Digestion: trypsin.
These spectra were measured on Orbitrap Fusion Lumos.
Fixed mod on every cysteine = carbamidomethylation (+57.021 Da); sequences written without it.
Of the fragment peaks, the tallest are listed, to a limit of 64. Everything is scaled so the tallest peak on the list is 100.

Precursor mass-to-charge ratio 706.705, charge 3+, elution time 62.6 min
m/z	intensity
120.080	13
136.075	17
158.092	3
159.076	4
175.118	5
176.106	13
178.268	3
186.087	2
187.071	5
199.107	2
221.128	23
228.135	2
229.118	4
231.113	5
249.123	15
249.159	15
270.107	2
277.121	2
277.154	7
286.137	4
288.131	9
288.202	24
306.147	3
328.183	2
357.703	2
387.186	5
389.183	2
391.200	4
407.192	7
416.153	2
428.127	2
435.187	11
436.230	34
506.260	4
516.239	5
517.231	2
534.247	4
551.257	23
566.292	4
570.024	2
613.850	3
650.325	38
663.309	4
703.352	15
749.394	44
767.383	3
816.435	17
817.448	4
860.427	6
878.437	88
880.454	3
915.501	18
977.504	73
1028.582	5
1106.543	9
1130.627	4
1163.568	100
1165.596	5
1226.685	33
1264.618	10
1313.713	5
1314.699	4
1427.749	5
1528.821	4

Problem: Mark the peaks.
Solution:
136.075 imm Y
158.092 y1-NH3
175.118 y1
249.159 a2
277.154 b2
286.137 int SPT
288.202 y2
391.200 b3
416.153 int HYD
566.292 y4
613.850 y10(2+)
703.352 y5
816.435 y6
915.501 y7
1028.582 y8
1226.685 y10
1313.713 y11
1427.749 y12
1528.821 y13

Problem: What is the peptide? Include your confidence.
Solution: YLNAQTNSPTIVIHYDIR 0.99

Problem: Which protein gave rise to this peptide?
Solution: Phosphoglucomutase (pgcA, Q99RE2), residues 75 to 92.

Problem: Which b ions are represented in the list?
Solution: b2 and b3.

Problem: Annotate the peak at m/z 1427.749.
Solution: Identity of m/z 1427.749: y12 - the last 12 residues (NSPTIVIHYDIR), charge 1+.

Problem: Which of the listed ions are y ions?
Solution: y1, y2, y4, y5, y6, y7, y8, y10, y11, y12 and y13.